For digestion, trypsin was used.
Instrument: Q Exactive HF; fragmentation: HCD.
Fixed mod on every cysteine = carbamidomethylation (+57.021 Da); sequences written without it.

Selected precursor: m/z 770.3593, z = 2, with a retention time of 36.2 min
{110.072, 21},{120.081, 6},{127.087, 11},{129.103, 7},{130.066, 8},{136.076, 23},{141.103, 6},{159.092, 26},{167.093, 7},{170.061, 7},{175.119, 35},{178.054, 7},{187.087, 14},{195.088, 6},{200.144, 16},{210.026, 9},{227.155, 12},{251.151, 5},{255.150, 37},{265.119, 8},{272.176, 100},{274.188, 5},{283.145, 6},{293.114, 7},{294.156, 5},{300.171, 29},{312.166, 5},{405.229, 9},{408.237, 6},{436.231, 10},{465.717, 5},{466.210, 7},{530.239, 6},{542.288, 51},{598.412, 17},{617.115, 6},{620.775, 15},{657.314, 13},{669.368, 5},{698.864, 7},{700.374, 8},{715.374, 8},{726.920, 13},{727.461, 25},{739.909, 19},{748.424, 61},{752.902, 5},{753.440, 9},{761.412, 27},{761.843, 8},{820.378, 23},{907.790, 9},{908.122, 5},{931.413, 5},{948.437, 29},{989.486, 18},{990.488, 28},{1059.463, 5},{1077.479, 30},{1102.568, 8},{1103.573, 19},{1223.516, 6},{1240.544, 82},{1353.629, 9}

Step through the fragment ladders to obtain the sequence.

The precursor ion (m/z 770.3593, charge 2+) has a neutral mass of 1538.704 Da.

Beginning at water plus a proton (19.018), read the y ions from the C-terminus:
y1 175.119: +156.101 = R
y2 274.188: +99.069 = V
y3 405.229: +131.041 = M
y4 542.288: +137.059 = H
y5 657.314: +115.026 = D
y6 820.378: +163.064 = Y
y7 948.437: +128.059 = Q
y8 1077.479: +129.042 = E
y9 1240.544: +163.065 = Y
y10 1353.629: +113.085 = L/I
The last y ion falls 186.08 short of MH+, which corresponds to W

The peptide WIYEQYDHMVR is the match, with a theoretical mass of 1538.698 Da. Caveat: nothing in these steps tells L from I.

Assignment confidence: 99%
Marked peaks: 272.176 = a2 | 1240.544 = y9 | 542.288 = y4 | 175.119 = y1 | 1077.479 = y8 | 300.171 = b2 | 948.437 = y7 | 159.092 = imm. W | 136.076 = imm. Y | 820.378 = y6 | 110.072 = imm. H | 620.775 = y9++ | 657.314 = y5 | 1353.629 = y10 | 405.229 = y3 | 265.119 = YE-CO internal | 761.843 = p-NH3++ | 466.210 = y7-NH3++ | 293.114 = YE internal | 530.239 = y8-H2O++ | 1223.516 = y9-NH3 | 274.188 = y2 | 931.413 = y7-NH3 | 1059.463 = y8-H2O | 465.717 = y7-H2O++